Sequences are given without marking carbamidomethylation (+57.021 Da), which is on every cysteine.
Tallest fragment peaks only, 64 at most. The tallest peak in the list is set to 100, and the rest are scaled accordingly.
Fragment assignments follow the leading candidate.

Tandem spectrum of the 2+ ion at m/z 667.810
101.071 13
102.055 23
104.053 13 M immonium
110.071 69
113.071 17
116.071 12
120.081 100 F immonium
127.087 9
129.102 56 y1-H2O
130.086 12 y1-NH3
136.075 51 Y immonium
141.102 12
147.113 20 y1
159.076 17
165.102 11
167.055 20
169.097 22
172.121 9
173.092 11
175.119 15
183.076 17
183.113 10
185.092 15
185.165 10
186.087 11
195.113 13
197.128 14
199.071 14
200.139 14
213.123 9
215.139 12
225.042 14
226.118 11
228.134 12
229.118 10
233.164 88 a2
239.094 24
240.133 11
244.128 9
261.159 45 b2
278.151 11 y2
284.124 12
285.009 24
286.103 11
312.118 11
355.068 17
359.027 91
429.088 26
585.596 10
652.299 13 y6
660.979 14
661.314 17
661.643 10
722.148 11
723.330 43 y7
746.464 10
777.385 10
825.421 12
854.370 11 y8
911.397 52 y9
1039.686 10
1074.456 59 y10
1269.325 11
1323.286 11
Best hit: LFYGMASDTAMK
Probability: 99%
Mods: none; Elemental formula: C59H91N13O18S2; Calculated mass: 1333.6046 Da; Matched intensity: 41%; Backbone bonds with an ion: 7 of 11; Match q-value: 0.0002; Taxon: Brugia malayi; Order not shown by the fragments: L1-F2, S7-A10

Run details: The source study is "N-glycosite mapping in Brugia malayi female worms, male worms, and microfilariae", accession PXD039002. Sample species: Brugia malayi. The sample: material: whole worms; time: adult male; treatment: PNGase F deglycosylation in 18O water; extract: total tryptic peptides (no enrichment). Proteins were proteolysed with trypsin. MS/MS acquired on Q Exactive.